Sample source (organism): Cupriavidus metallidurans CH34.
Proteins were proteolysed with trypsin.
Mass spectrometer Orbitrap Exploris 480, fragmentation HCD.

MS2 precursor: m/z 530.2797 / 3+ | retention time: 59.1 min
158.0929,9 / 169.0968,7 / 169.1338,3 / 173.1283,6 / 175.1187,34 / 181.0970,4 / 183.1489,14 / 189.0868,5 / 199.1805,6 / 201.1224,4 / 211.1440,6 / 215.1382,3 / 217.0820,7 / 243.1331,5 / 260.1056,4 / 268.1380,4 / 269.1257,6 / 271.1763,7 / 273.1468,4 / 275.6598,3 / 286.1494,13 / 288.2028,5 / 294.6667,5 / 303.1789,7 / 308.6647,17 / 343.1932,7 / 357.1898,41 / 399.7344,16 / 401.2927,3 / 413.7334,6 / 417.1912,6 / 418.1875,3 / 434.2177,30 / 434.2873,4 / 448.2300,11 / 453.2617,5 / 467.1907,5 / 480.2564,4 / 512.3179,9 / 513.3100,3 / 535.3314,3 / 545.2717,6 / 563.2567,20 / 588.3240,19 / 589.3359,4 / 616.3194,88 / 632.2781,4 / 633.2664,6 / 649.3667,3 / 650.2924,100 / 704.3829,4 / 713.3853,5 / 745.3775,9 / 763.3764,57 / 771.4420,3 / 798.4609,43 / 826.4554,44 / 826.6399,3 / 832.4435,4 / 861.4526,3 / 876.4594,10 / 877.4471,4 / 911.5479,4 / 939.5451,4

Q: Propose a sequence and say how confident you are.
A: YQRPAPILSEMQR [0.99]

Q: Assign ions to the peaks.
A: 158.0929 y1-17, 169.0968 int. PA, 173.1283 int. LS-28, 175.1187 y1, 183.1489 int. PI-28, 189.0868 int. SE-28, 201.1224 int. LS, 211.1440 int. PI, 217.0820 int. SE, 260.1056 int. MQ, 273.1468 b4^2+, 286.1494 y2-17, 303.1789 y2, 308.6647 b5^2+, 357.1898 b6^2+, 413.7334 b7^2+, 417.1912 y3-17, 434.2177 y3, 448.2300 b3, 563.2567 y4, 588.3240 a5, 616.3194 b5, 632.2781 y5-18, 633.2664 y5-17, 650.2924 y5, 704.3829 y12-18^2+, 763.3764 y6, 798.4609 a7, 826.4554 b7, 876.4594 y7, 911.5479 a8, 939.5451 b8

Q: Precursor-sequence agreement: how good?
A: Against the calculated m/z of 530.2803, the error is -1.2 ppm.

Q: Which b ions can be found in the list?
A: b3, b4, b5, b6, b7 and b8.